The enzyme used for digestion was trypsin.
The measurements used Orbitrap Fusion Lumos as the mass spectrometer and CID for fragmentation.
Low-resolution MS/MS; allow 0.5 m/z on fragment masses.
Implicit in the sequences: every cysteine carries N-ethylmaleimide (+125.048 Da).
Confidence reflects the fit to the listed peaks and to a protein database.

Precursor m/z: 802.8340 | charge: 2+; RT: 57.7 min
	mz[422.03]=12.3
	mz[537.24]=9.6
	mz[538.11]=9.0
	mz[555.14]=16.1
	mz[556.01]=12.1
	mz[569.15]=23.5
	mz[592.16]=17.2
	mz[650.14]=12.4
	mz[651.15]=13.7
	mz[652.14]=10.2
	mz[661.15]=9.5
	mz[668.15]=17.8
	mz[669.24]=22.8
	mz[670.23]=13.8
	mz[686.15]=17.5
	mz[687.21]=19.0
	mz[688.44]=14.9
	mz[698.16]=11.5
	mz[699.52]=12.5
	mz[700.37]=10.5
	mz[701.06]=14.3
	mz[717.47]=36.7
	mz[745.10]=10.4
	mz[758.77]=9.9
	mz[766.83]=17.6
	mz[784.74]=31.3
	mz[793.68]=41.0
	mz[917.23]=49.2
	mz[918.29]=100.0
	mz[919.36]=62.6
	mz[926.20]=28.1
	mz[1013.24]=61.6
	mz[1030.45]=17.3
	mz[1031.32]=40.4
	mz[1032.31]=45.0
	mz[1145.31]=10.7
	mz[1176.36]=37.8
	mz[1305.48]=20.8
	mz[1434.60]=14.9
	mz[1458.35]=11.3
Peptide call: AVEEYSCEFGSMK, probability 99%
Modifications: only the fixed ones
Calculated mass: 1603.6534 Da
Mass error: +0.0 ppm
Explained intensity: 34%
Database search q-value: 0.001
Source protein: Solute carrier family 25 member 3 (Slc25a3, Q8VEM8)
Organism: Mus musculus
Precursor neutral mass: 1603.653 Da
Order not shown by the fragments: A1-V2, G10-M12
Annotation:
| m/z | ion |
|---|---|
| 422.03 | y4 |
| 569.15 | y5 |
| 592.16 | b5 |
| 661.15 | b6-H2O |
| 698.16 | y6 |
| 717.47 | y11^2 |
| 793.68 | p-H2O^2 |
| 926.20 | y7 |
| 1013.24 | y8 |
| 1176.36 | y9 |
| 1305.48 | y10 |
| 1434.60 | y11 |
| 1458.35 | b12 |